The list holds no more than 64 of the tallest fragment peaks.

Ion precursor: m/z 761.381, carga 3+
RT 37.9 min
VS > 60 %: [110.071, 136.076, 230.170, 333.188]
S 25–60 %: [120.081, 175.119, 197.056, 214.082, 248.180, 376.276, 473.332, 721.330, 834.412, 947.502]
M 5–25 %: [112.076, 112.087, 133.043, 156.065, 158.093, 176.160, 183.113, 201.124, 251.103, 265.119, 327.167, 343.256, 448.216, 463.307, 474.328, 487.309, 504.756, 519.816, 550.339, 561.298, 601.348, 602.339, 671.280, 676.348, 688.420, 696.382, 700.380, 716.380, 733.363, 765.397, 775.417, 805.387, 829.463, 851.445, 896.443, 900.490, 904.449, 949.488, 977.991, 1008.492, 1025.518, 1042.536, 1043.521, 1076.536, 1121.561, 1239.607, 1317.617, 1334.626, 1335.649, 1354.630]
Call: [TMT6plex]-NLNEK[Succinyl]DYELLC[Carbamidomethyl]LDGTR
Estimated confidence: fairly confident
Runners-up: -
Mods: a TMT 6/10/11-plex tag on the N-terminus, succinylation on K5 and carbamidomethylation on C11
Formula: C94[13C]4H157N24[15N]O35S
Bonds covered: 11 of 15
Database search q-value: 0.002
Taxon: Homo sapiens
Neutral mass: 2281.121 Da
Residues the ladder does not order: N1-E4, G14-T15
Fragment annotation:
cleaved tag 230.170
immonium Y 136.076
y3 333.188
y6 721.330
y7 834.412
y8 947.502
y1 175.119
y9 1076.536
immonium C(cam) 133.043
y4 448.216
y5 561.298
b6 1043.521
b4 700.380
b6-H2O 1025.518
y1-NH3 158.093
y11 1354.630
b8-H2O 1317.617
y10 1239.607
immonium R-NH3 112.087

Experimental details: Material from Homo sapiens was analysed. Sample details: material: vitreous humor. Protein cleavage by trypsin. Fragmentation: HCD; instrument: Orbitrap Exploris 480.